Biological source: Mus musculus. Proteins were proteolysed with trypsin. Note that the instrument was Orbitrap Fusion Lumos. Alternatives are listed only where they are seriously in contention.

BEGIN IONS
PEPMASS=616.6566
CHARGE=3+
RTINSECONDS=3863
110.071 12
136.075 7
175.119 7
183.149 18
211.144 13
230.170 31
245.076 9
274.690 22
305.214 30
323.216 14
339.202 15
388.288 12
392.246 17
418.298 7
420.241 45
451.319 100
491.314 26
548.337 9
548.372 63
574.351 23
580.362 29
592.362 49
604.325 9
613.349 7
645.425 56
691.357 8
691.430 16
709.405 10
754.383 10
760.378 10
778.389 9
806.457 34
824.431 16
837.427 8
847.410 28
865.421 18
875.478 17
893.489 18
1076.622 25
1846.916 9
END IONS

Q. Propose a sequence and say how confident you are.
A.
* (tmtpro)-SVTVDSMDEEK(tmtpro) | confident

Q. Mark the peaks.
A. int(DE) 245.08; whole tag 305.21; b1 392.25; y1 451.32; b2 491.31; b3-H2O 574.35; y2 580.36; b3 592.36; b4 691.43; y3 709.41; b5 806.46; y4 824.43; b6-H2O 875.48; b6 893.49
Likely interfering peptide: (tmtpro)-DPSSSSPLQPPK(tmtpro), charge 3, m/z 616.68; its peaks: y2 548.37; b3 604.33; y3 645.43; b4 691.36; b5 778.39; b6 865.42